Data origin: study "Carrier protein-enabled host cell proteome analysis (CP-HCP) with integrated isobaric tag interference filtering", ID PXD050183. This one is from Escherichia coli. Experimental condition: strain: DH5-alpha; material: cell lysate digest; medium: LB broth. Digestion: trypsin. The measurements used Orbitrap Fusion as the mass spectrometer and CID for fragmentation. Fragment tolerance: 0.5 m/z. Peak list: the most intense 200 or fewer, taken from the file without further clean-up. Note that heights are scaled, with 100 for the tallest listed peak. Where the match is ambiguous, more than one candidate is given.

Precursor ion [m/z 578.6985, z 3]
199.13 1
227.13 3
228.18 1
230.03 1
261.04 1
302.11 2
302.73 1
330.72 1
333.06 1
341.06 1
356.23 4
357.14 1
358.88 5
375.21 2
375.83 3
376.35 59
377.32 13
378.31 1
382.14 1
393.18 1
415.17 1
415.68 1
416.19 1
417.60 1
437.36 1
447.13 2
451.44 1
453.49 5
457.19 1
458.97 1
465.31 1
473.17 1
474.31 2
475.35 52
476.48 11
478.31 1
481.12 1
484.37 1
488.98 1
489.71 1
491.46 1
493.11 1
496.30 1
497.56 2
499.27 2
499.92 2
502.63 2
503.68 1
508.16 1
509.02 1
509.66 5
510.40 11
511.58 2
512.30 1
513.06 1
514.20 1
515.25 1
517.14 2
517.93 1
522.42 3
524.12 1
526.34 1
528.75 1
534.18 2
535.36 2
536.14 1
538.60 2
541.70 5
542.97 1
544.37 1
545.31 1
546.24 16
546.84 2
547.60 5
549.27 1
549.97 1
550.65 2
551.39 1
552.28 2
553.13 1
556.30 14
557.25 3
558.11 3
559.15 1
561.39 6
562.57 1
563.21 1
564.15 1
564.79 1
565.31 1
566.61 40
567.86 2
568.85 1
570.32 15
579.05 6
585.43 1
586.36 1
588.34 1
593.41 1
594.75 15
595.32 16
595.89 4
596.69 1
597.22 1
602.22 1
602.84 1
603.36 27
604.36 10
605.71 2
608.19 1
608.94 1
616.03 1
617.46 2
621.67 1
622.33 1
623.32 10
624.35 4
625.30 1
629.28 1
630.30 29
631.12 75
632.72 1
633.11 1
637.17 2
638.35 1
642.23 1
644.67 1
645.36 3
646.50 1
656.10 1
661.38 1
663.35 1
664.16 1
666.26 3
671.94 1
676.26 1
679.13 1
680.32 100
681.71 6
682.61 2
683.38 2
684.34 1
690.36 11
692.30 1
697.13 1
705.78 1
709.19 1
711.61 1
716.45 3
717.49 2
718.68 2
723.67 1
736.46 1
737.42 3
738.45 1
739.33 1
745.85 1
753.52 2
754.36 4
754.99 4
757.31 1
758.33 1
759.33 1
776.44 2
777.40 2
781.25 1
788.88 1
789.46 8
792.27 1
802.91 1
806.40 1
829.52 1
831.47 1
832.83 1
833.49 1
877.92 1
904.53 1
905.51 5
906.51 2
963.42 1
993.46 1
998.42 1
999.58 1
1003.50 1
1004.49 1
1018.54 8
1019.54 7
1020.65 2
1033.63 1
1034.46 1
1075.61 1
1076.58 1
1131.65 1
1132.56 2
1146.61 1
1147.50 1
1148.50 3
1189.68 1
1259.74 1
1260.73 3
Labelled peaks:
  227.13 b2+
  356.23 b3+
  358.88 y5++
  376.35 y1+
  377.32 y1+ iso1
  475.35 y2+
  476.48 y2+ iso1
  509.66 b10++
  546.24 y3+
  556.30 y9++
  566.61 b11++
  594.75 b12++
  603.36 y4+
  604.36 y4+ iso1
  623.32 b6+
  624.35 b6+ iso1
  630.30 b13++
  680.32 b14++
  690.36 y12++
  716.45 y5+
  737.42 b7+
  738.45 b7+ iso1
  754.36 y13++
  905.51 b9+
  906.51 b9+ iso1
  1018.54 b10+
Peptide: IIEPAVNPALIGAVK(+229.16)
Est. probability: 98%
Also possible: nothing close
Mods: a TMT 6/10/11-plex tag on K15
Molecular formula: C78[13C]4H141N18[15N]O21
Precursor error: +4.8 ppm
Bond coverage: 10 of 14
Protein's organism: Escherichia coli
Observed mass: 1733.074 Da
Order not shown by the fragments: P4-V6, P8-A9